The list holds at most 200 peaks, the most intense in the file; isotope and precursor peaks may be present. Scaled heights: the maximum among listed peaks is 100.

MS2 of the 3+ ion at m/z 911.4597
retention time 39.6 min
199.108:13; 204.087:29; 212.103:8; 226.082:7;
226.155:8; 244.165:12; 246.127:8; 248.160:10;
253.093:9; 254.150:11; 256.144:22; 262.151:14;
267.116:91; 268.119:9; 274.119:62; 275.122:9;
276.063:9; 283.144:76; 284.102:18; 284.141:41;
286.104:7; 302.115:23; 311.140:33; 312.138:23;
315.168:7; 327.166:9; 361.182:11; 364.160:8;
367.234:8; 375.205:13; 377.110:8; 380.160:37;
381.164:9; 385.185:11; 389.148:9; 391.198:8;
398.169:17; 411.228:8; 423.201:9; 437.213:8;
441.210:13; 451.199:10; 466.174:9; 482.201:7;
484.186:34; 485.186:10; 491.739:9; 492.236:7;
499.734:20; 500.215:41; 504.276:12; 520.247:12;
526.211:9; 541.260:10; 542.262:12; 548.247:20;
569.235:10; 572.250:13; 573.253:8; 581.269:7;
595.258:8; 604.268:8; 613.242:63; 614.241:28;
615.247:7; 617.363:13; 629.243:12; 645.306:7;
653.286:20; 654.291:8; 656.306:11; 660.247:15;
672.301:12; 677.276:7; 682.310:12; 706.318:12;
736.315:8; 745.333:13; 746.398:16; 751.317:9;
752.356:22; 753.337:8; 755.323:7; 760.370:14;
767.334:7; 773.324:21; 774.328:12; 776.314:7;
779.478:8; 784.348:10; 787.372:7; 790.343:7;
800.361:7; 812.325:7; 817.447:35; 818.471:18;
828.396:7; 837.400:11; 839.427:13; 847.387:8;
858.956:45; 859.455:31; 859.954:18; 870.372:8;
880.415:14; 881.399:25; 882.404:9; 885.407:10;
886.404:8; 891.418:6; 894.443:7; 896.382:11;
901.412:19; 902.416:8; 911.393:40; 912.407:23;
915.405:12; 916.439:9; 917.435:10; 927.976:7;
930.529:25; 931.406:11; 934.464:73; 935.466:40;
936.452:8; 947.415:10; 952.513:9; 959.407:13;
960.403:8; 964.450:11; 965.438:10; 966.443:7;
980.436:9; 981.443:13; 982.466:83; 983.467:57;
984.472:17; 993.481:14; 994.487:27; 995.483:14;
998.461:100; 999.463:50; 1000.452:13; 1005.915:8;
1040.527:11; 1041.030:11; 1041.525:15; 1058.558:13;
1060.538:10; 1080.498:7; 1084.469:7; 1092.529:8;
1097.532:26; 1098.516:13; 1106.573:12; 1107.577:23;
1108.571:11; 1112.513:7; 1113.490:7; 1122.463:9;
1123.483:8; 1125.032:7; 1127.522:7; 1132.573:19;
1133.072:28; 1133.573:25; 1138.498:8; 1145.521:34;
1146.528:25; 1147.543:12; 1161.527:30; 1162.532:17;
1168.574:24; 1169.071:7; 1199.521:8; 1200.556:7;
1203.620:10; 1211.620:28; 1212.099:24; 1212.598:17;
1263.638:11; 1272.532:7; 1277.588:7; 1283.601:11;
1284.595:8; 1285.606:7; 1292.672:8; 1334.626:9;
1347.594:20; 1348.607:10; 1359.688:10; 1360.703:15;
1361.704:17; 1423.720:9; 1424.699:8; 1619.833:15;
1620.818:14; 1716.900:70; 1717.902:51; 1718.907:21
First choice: YFSAPSPEHPPVMSFQLAEIIESR
Chance of being right: 90%
Modifications: none; Formula: C125H186N30O37S; Explained intensity: 23%; From protein: 15-oxoprostaglandin 13-reductase (M513_05905, A0A085MU96); Neutral mass: 2731.357 Da; Order not fixed by the main ion series: Y1-F2, P5-S6, P7-H9, P11-V12, S14-Q16, S23-R24
Fragment annotation: 262.151 [y2]; 283.144 [a2]; 311.140 [b2]; 364.160 [internal PEH]; 380.160 [b3-H2O]; 381.164 [b3-H2O isotope]; 391.198 [y3]; 398.169 [b3]; 451.199 [b4-H2O]; 504.276 [y4]; 548.247 [b5-H2O]; 617.363 [y5]; 653.286 [b6]; 654.291 [b6 isotope]; 746.398 [y6]; 817.447 [y7]; 858.956 [y15++]; 859.455 [y15++ isotope]; 859.954 [y15++ 2nd isotope]; 930.529 [y8]; 1040.527 [y18++]; 1041.030 [y18++ isotope]; 1041.525 [y18++ 2nd isotope]; 1113.490 [b10]; 1132.573 [y20++]; 1133.072 [y20++ isotope]; 1133.573 [y20++ 2nd isotope]; 1211.620 [y22++]; 1292.672 [y11]; 1423.720 [y12]; 1619.833 [y14]; 1716.900 [y15]; 1717.902 [y15 isotope]; 1718.907 [y15 2nd isotope]

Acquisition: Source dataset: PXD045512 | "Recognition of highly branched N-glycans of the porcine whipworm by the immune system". The sample under study is from Trichuris suis. Proteins were cut into peptides with trypsin. Spectra were acquired on Q Exactive.